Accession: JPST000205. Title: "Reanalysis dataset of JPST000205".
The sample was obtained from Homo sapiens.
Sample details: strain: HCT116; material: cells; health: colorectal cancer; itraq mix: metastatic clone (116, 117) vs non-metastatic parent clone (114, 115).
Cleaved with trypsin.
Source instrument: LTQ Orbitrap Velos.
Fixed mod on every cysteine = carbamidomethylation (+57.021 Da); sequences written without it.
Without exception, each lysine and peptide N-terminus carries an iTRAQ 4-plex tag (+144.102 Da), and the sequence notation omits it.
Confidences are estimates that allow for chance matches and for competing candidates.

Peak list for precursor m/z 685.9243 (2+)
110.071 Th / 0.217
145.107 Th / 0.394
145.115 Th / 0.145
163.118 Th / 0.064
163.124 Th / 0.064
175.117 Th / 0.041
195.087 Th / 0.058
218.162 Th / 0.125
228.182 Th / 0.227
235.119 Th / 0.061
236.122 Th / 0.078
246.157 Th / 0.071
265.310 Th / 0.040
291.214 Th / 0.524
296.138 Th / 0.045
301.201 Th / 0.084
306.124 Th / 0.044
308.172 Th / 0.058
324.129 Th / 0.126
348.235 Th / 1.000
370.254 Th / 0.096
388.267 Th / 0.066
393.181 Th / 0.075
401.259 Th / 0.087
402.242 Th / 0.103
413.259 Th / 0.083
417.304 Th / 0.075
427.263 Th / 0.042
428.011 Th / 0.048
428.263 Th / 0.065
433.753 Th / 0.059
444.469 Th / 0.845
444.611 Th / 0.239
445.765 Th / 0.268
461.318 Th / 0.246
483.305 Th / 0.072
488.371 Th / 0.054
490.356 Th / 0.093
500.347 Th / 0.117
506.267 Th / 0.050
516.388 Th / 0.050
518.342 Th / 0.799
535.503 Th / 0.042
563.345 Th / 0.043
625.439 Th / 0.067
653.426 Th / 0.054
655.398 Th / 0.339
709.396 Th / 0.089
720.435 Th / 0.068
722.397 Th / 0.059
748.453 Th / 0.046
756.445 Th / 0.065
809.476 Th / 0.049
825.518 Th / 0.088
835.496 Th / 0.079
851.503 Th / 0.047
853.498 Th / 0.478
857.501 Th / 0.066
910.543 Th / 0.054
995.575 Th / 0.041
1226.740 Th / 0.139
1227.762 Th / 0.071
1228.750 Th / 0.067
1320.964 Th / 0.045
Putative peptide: TKPTHGIGK
Probability correct: 99%
Competing matches: none in contention
Modified residues: only the fixed ones
Calculated monoisotopic mass: 1369.8407 Da
Precursor mass error: -4.9 ppm
Explained intensity: 50%
Bonds covered: 7 of 8
Protein: Large ribosomal subunit protein mL48 (MRPL48, Q96GC5)
Residues: 50-58
Neutral mass: 1369.834 Da
Residues whose order the peaks leave open: K2-P3
Identified fragments: 110.071 (imm H) | 195.087 (internal HG) | 218.162 (a1) | 246.157 (b1) | 291.214 (y1) | 308.172 (internal HGI) | 348.235 (y2) | 370.254 (internal KP) | 427.263 (b5++) | 461.318 (y3) | 490.356 (a2) | 500.347 (b2-H2O) | 518.342 (y4) | 563.345 (y8++) | 655.398 (y5) | 756.445 (y6) | 825.518 (a5) | 835.496 (b5-H2O) | 853.498 (b5) | 910.543 (b6)